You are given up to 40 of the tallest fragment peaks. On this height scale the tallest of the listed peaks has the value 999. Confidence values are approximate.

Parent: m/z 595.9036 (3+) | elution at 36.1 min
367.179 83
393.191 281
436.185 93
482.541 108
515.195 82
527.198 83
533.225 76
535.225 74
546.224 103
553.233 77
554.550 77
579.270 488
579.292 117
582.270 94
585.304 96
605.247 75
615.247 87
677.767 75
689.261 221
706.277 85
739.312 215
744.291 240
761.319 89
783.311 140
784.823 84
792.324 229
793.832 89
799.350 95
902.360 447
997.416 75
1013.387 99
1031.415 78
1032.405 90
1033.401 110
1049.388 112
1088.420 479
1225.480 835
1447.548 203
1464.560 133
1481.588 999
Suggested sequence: DSTAGEHGEYC[Carbamidomethyl]WSMR, probability 0.99
Modifications: carbamidomethylation on C11
Chemical formula: C73H104N22O27S2
Calculated mass: 1784.6883 Da
Precursor mass error: +0.4 ppm
Matched intensity: 50%
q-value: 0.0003
Precursor neutral mass: 1784.689 Da
Order not shown by the fragments: D1-S2, T3-A4, S13-R15
What each peak is:
mz,ion
393.191,y3+
515.195,b10-H2O++
579.270,y4+
677.767,y10++
706.277,y11++
739.312,y5+
783.311,y13-H2O++
792.324,y13++
902.360,y6+
1013.387,y7-H2O+
1031.415,y7+
1088.420,y8+
1225.480,y9+
1464.560,y12-H2O+

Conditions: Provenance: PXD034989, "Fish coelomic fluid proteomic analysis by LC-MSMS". Digested with trypsin. Instrument of acquisition: timsTOF Pro.